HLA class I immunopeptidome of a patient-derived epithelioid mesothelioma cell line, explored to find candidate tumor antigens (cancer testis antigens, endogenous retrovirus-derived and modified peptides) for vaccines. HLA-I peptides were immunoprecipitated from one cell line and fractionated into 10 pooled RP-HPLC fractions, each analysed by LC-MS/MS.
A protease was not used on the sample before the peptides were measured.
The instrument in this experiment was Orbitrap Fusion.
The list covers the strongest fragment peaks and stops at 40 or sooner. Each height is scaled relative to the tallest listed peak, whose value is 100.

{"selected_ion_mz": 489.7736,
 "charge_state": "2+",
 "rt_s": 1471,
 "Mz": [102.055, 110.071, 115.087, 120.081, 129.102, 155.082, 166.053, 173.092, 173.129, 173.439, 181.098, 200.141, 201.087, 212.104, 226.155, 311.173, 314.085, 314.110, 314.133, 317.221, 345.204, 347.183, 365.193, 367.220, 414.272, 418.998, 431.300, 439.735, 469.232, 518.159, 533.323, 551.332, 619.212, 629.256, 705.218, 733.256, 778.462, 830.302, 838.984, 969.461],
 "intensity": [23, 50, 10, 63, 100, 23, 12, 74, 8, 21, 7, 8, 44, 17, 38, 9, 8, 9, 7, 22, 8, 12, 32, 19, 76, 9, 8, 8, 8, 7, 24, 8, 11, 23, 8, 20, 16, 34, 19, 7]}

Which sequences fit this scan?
{"AENLHPKGL": "99%"}

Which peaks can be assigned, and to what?
mz,ion
102.055,immonium E
110.071,immonium H
173.092,a2
201.087,b2
317.221,y3
365.193,internal-NLH
414.272,y4
551.332,y5
778.462,y7

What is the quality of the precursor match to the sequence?
The m/z should be 489.7720 in theory, so the error is +3.3 ppm.

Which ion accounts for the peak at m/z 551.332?
m/z 551.332 is y5: the last 5 residues (HPKGL), charge 1+.

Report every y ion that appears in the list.
y3, y4, y5 and y7.